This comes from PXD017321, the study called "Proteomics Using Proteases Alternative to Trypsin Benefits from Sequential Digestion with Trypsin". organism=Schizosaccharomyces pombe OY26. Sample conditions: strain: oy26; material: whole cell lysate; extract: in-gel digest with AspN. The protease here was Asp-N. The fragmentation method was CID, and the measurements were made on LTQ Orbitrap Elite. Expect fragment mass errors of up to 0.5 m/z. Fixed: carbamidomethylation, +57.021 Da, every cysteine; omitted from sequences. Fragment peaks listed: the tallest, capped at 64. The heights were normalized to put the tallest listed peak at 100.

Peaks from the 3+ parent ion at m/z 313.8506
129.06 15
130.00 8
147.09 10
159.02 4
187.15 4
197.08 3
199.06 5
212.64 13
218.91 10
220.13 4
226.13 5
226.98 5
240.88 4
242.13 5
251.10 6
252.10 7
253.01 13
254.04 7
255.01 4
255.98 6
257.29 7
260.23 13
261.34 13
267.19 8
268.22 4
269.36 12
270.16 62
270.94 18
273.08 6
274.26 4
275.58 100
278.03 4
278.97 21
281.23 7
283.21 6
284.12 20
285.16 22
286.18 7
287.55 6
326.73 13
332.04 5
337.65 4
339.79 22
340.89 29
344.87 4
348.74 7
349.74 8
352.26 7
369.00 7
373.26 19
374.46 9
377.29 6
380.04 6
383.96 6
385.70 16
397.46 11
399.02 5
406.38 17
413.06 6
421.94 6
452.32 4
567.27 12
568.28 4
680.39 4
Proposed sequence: DARSHLLK
Estimated confidence: near certain, 99%
Modifications: none
Chemical formula: C40H70N14O12
Calculated monoisotopic mass: 938.5298 Da
Error: +0.2 ppm
Backbone bonds with an ion: 4 of 7
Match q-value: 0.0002
From protein: MICOS complex subunit mic60 (mic60, O59725)
Peak annotations: {"y7^3 or b5-H2O^2": 275.58, "b6^2": 340.89, "b5^2": 284.12, "y3": 373.26, "y1-H2O": 129.06, "y2": 260.23, "b5": 567.27, "b7^2": 397.46, "y1": 147.09, "y6^2": 377.29, "b6": 680.39, "b5 M+1": 568.28}